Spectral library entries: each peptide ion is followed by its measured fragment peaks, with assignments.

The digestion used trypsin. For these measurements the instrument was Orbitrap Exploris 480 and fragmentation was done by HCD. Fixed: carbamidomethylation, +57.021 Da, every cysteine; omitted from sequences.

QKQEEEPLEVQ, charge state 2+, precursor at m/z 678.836
101.071 89 a1+
102.055 189 imm E
129.102 186
130.050 307 y1-NH3+
136.075 42
145.097 49
147.076 999 y1+
173.092 32
183.149 38 internal PL-CO
201.123 39
211.144 41 internal PL
229.118 74 y2-NH3+
239.149 49 b2-H2O+
240.133 87 b2-NH3+
241.082 30
246.145 504 y2+
340.187 170 internal EPL
357.175 46 y3-H2O+
375.186 34 y3+
426.199 36 b7-H2O++
435.203 79 b7++
439.254 83 internal PLEV
451.220 35
469.232 37 internal EEPL
477.746 34
482.739 32 b8-H2O++
491.746 56 b8++
547.261 94 b9-H2O++
556.265 131 b9++
577.649 41
577.989 51
578.320 44
585.324 191 y5+
608.261 38
625.293 39 b5-H2O+
626.276 56 b5-NH3+
643.302 32 b5+
659.338 32
669.829 33 prec-H2O++
697.351 41
697.681 34
737.304 55
740.373 34
740.698 41
741.037 29
754.336 137 b6-H2O+
755.321 154 b6-NH3+
772.347 142 b6+
783.713 43
784.089 41
784.394 29
855.376 34
881.428 36
964.470 54 b8-H2O+
965.458 122 b8-NH3+
982.482 102 b8+
1076.482 31
1093.516 129 b9-H2O+
1094.506 203 b9-NH3+
1111.526 269 b9+
1192.578 78 b10-H2O+
1193.575 93 b10-NH3+
1194.556 38
1210.595 108 b10+
How sure: 0.99